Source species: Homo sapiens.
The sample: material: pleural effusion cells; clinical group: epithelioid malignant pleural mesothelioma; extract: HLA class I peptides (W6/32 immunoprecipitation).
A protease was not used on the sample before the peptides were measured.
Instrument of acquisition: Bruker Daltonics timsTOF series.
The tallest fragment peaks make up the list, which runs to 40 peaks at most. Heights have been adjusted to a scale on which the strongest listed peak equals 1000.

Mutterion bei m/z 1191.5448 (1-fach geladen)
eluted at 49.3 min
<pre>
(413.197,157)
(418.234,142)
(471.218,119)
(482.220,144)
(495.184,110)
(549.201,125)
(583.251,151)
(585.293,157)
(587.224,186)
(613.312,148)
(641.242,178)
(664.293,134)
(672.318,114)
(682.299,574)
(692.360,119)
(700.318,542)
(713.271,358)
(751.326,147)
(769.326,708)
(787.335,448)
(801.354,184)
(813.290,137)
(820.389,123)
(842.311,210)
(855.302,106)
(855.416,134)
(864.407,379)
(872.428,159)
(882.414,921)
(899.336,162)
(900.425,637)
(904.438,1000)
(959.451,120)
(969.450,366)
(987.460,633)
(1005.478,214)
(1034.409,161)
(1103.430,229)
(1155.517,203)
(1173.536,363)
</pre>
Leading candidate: DATPDSLSLSW
Confidence in the match: 99%
Mods: none
Monoisotopic mass: 1190.5455 Da
Precursor mass error: -6.7 ppm
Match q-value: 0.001
Measured neutral mass: 1190.538 Da
Annotated peaks: 904.438 = y(8), 882.414 = b(9)-H2O, 769.326 = b(8)-H2O, 900.425 = b(9), 987.460 = b(10), 682.299 = b(7)-H2O, 700.318 = b(7), 787.335 = b(8), 969.450 = b(10)-H2O, 1173.536 = prec-H2O, 1005.478 = y(9), 587.224 = b(6), 872.428 = a(9), 413.197 = PDSL internal, 613.312 = PDSLSL internal, 959.451 = a(10), 692.360 = y(6), 672.318 = a(7)